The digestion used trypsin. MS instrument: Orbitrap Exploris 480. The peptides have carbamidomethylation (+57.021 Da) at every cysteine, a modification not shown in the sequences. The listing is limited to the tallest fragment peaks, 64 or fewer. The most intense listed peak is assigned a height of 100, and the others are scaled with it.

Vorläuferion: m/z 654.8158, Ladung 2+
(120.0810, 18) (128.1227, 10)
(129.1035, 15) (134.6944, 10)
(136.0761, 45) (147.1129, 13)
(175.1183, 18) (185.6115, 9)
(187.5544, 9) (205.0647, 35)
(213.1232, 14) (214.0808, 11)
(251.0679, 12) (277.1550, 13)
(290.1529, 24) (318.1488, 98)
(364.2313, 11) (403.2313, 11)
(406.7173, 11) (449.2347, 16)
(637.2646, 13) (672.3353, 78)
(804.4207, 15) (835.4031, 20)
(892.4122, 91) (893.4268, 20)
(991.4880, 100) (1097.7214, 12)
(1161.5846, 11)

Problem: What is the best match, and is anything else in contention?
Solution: M(ox)GIVGYPGDLDR (confident)

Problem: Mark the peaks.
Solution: 991.4880 y9; 318.1488 b3; 892.4122 y8; 672.3353 y6; 136.0761 imm(Y); 205.0647 b2; 290.1529 a3; 835.4031 y7; 175.1183 y1; 1161.5846 y11; 403.2313 y3

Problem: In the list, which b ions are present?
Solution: b2 and b3.